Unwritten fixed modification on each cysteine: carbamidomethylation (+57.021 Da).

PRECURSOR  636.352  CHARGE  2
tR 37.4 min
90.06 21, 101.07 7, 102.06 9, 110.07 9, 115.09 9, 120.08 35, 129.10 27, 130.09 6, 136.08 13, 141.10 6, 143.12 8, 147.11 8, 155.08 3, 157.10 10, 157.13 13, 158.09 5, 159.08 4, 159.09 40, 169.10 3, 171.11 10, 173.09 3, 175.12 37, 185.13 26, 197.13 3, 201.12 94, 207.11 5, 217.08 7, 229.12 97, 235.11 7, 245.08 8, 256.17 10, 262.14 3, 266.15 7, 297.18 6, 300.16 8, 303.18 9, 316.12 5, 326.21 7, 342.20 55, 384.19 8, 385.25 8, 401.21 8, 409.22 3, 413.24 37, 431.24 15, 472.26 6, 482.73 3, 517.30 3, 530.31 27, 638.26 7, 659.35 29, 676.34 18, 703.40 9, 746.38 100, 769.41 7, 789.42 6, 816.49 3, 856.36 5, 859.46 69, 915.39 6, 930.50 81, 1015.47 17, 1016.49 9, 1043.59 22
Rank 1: DIIALSEVQQR
Assignment confidence: very high, 99%
Formula: C54H94N16O19 | Share of listed intensity explained: 65% | Backbone bonds with an ion: 9 of 10 | Protein match: Peptidylprolyl cis-trans isomerase (MXAN_0468, Q1DF35) | Position in protein: 38-48 | Neutral mass: 1270.689 Da | Order not shown by the fragments: D1-I2
Identified fragments: 101.07 [imm Q] | 102.06 [imm E] | 157.13 [IA-CO internal] | 158.09 [y1-NH3] | 175.12 [y1] | 185.13 [IA internal] | 201.12 [a2] | 217.08 [SE internal] | 229.12 [b2] | 303.18 [y2] | 342.20 [b3] | 385.25 [a4] | 413.24 [b4] | 431.24 [y3] | 530.31 [y4] | 659.35 [y5] | 746.38 [y6] | 859.46 [y7] | 930.50 [y8] | 1043.59 [y9]

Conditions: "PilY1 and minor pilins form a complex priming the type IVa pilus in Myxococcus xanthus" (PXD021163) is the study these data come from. Sample: Myxococcus xanthus DK 1622. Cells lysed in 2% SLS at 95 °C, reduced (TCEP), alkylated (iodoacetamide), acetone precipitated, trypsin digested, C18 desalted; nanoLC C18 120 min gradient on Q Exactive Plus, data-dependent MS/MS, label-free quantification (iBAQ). Experimental condition: strain: DK1622 derivative. Protein digestion was performed with trypsin.